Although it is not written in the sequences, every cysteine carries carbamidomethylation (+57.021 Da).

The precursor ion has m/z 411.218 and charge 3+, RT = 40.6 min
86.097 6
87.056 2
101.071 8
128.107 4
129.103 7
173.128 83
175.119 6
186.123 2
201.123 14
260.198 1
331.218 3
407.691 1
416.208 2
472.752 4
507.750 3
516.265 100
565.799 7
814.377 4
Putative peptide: TVSLNEQERR (prob. 99%)
Molecular formula: C49H86N18O19 | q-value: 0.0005 | From protein: Tail-specific protease prc (prc, Q88M55) | Protein's organism: Pseudomonas putida | Observed mass: 1230.632 Da
Annotation: 86.097 [immonium L/I] | 87.056 [immonium N] | 101.071 [immonium Q] | 173.128 [a2] | 175.119 [y1] | 201.123 [b2] | 331.218 [y2] | 407.691 [y6-NH3^2] | 416.208 [y6^2] | 472.752 [y7^2] | 507.750 [y8-NH3^2] | 516.265 [y8^2] | 565.799 [y9^2] | 814.377 [y6-NH3]

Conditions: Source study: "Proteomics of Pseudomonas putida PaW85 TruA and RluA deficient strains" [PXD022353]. Taxonomy: Pseudomonas putida KT2440. Experimental condition: strain: PaW85 (KT2440 isogenic); material: whole cells; genotype: wild type; medium: M9 glucose + casamino acids; time: mid-log phase. Proteins were digested with trypsin. MS used: LTQ Orbitrap XL.